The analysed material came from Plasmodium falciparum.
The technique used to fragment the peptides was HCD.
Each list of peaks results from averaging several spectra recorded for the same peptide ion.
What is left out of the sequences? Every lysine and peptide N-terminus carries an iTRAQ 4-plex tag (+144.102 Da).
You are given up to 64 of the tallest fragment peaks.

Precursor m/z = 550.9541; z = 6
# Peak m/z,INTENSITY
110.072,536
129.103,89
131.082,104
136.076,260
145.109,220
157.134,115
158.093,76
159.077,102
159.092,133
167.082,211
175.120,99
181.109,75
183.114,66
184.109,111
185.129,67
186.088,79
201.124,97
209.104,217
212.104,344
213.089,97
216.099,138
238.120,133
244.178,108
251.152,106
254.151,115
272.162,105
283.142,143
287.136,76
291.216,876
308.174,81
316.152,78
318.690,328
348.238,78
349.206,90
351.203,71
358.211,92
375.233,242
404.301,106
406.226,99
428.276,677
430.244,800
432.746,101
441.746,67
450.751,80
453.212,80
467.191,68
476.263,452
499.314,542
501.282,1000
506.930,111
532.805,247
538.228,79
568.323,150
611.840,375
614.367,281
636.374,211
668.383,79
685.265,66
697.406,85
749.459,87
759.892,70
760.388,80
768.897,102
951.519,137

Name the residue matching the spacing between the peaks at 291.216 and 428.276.
A difference of 137.060 is observed; it matches histidine (H), residue mass 137.059.

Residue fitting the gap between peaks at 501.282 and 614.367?
The residue matching the gap of 113.085 is leucine or isoleucine (L/I), residue mass 113.084.

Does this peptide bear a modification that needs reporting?
Yes, it is modified: oxidation on M15.

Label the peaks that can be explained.
- 291.216: y1
- 428.276: y2
- 499.314: y3
- 636.374: y4
- 318.690: y4^2
- 749.459: y5
- 375.233: y5^2
- 432.746: y6^2
- 951.519: y7
- 476.263: y7^2
- 532.805: y8^2
- 568.323: y9^2
- 611.840: y10^2
- 668.383: y11^2
- 244.178: b1
- 430.244: b3
- 501.282: b4
- 614.367: b5
- 768.897: b14^2
- 697.406: b6-H2O
- 759.892: b14-H2O^2
- 760.388: b14-NH3^2
- 131.082: int. SA-CO
- 157.134: int. AL-CO
- 158.093: int. NA-CO
- 159.077: int. SA
- 181.109: int. AH-CO
- 183.114: int. LS-H2O
- 184.109: int. PN-CO
- 185.129: int. AL
- 186.088: int. NA
- 201.124: int. LS
- 209.104: int. AH
- 212.104: int. PN
- 216.099: int. TN
- 251.152: int. LH
- 254.151: int. ALS-H2O
- 272.162: int. ALS
- 283.142: int. PNA
- 287.136: int. TNA
- 308.174: int. VAH
- 316.152: int. LSD
- 453.212: int. SDLH
- 467.191: int. HVDD
- 110.072: H immonium
- 145.109: intact tag

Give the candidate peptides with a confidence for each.
VADALTNAVAHVDDM[Oxidation]PNALSALSDLHAHK (99%)

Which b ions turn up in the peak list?
b1, b3, b4, b5 and b14.